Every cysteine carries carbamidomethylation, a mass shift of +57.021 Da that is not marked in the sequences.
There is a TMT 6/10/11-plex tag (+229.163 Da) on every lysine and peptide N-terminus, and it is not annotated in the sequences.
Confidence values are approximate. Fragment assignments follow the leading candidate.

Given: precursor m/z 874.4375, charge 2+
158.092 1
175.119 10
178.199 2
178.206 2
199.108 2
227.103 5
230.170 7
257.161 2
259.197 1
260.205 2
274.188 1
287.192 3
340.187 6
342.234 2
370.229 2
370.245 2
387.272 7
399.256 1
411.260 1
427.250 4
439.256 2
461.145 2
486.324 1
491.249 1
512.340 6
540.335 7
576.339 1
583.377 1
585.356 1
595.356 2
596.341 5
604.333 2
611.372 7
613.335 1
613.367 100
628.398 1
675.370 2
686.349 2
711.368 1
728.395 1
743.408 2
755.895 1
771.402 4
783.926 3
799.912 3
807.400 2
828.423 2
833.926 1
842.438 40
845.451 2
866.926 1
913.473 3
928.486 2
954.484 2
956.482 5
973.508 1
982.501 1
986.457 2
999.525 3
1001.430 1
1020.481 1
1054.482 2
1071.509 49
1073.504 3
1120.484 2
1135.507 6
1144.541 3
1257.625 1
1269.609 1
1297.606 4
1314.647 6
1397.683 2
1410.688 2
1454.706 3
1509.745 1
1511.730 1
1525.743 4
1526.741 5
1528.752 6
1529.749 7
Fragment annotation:
y1 175.12
y2 274.19
y3 387.27
y5 613.37
y6 728.40
y8 913.47
y9 1073.50
y10 1144.54
y11 1257.63
y12 1314.65
b1 287.19
b3 491.25
b4 604.33
b5 675.37
b8 1020.48
b9 1135.51
y1-NH3 158.09
y2-NH3 257.16
y3-NH3 370.25
y5-H2O 595.36
y5-NH3 596.34
y6-NH3 711.37
y13-CH4SO 1397.68
b2-CH4SO 370.23
b3-CH4SO 427.25
b4-CH4SO 540.34
b5-CH4SO 611.37
b6-CH4SO 771.40
b7-CH4SO 828.42
b8-CH4SO 956.48
b9-CH4SO 1071.51
b11-CH4SO 1297.61
b12-CH4SO 1410.69
a1 259.20
a4 576.34
p-CH4SO(2+) 842.44
internal PE-CO 199.11
internal PE 227.10
internal PEL 340.19
internal PELV 439.26
internal CGQD 461.15
whole tag 230.17
Peptide candidates:
1. GM[Oxidation]GLACGQDPELVR	99%
Molecular formula: C69[13C]4H123N20[15N]O24S2
Explained intensity: 79%
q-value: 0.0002
Source protein: Dihydropyrimidine dehydrogenase [NADP(+)] (Dpyd, Q8CHR6)
Position in protein: 679-692
Residues whose order the peaks leave open: G7-Q8, P10-E11

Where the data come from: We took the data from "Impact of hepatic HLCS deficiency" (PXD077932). Species sampled: Mus musculus. Experimental condition: run type: fraction series; material: liver; genotype: Hlcs floxed; time: 24 h fasted; tmt mix: eGFP-injected control and iCre-injected Hlcs liver knockout; fraction: 12. Digestion was done with trypsin. For these measurements the instrument was Orbitrap Fusion Lumos and fragmentation was done by HCD.